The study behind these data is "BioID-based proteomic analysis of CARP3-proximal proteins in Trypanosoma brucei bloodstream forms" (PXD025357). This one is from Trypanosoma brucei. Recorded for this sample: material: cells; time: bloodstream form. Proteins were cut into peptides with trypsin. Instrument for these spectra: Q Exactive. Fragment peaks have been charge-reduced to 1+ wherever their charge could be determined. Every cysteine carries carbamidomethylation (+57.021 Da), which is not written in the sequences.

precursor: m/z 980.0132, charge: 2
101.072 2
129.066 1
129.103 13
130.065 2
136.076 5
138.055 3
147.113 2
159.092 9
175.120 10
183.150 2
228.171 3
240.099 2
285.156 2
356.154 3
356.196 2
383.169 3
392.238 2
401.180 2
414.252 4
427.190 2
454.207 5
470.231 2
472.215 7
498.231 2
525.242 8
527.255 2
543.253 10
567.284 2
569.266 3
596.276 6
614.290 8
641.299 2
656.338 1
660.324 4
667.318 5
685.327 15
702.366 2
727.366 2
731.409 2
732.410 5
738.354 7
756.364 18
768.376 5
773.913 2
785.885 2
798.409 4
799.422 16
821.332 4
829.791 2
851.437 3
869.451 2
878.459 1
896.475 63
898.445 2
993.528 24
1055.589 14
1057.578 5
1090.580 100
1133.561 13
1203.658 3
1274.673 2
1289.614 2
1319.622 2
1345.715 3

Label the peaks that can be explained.
147.113 (y1) | 702.366 (y6) | 799.422 (y7) | 896.475 (y8) | 993.528 (y9) | 1090.580 (y10) | 1203.658 (y11) | 401.180 (b6) | 472.215 (b7) | 543.253 (b8) | 614.290 (b9) | 685.327 (b10) | 756.364 (b11) | 869.451 (b12) | 129.103 (y1-H2O) | 878.459 (y8-H2O) | 383.169 (b6-H2O) | 454.207 (b7-H2O) | 525.242 (b8-H2O) | 596.276 (b9-H2O) | 667.318 (b10-H2O) | 738.354 (b11-H2O) | 851.437 (b12-H2O) | 101.072 (internal GA-CO) | 129.066 (internal GA) | 285.156 (internal AAAA)

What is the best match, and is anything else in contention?
SGGGAAAAAAALPPPPPISEEK
Confidence in the match: 99%

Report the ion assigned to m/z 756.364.
The ion at m/z 756.364 is b11, corresponding to the first 11 residues (SGGGAAAAAAA), charge 1+.

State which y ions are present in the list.
y1, y6, y7, y8, y9, y10 and y11.

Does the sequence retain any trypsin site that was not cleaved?
No missed sites.